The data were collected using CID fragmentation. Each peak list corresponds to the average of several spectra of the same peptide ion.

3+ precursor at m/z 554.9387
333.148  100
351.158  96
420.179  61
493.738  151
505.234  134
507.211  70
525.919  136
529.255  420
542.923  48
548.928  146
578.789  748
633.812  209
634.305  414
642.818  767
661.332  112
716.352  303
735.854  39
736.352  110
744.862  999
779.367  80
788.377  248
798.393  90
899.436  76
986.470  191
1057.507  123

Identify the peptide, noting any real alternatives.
{"SSGFQVASTHRPC(cam)TK": "confident, 99%"}

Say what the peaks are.
505.234: y4; 661.332: y5; 798.393: y6; 899.436: y7; 986.470: y8; 493.738: y8++; 1057.507: y9; 529.255: y9++; 578.789: y10++; 642.818: y11++; 716.352: y12++; 744.862: y13++; 788.377: y14++; 525.919: y14+++; 507.211: b5; 633.812: y11-H2O++; 634.305: y11-NH3++; 735.854: y13-H2O++; 736.352: y13-NH3++; 779.367: y14-H2O++; 548.928: precursor-H2O+++; 333.148: int(GFQ); 420.179: int(SGFQ)